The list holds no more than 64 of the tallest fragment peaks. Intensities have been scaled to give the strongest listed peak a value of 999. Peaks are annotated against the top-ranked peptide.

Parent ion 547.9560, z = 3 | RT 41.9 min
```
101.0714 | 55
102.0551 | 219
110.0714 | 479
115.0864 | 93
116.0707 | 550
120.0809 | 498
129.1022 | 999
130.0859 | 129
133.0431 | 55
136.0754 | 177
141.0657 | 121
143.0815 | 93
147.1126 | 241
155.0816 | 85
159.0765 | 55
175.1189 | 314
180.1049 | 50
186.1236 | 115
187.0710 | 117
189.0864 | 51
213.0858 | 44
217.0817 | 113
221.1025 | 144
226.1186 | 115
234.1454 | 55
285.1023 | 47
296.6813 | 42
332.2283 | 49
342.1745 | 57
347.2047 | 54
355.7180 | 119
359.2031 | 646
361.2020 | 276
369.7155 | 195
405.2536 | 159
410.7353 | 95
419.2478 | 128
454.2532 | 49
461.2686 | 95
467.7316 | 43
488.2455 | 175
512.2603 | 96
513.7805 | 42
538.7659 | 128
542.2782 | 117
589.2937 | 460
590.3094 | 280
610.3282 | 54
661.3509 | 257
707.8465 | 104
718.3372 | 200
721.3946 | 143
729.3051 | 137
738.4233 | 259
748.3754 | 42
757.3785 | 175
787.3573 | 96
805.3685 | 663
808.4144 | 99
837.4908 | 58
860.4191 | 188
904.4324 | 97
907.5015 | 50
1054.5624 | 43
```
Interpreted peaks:
m/z 175.1189: y1
m/z 359.2031: y3
m/z 180.1049: y3^2
m/z 488.2455: y4
m/z 589.2937: y5
m/z 718.3372: y6
m/z 805.3685: y7
m/z 904.4324: y8
m/z 707.8465: y12^2
m/z 757.3785: y13^2
m/z 738.4233: b6
m/z 369.7155: b6^2
m/z 837.4908: b7
m/z 419.2478: b7^2
m/z 342.1745: y3-NH3
m/z 787.3573: y7-H2O
m/z 748.3754: y13-H2O^2
m/z 296.6813: b5-NH3^2
m/z 721.3946: b6-NH3
m/z 361.2020: b6-NH3^2
m/z 410.7353: b7-NH3^2
m/z 907.5015: b8-NH3
m/z 454.2532: b8-NH3^2
m/z 542.2782: parent-NH3^3
m/z 189.0864: internal SE-CO
m/z 217.0817: internal SE
m/z 226.1186: internal PQ
m/z 101.0714: imm. Q
m/z 102.0551: imm. E
Peptide call: KVRPQEVSETEPSR - very high
Modifications: none
Bond coverage: 9 of 13
Protein: Cilia- and flagella-associated protein 57 (CFAP57, Q96MR6)
Location: 1170-1183
Order taken from the database: R3-E6, P12-S13

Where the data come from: The sample is from Homo sapiens. The proteins were cleaved with trypsin. The data were collected using HCD fragmentation.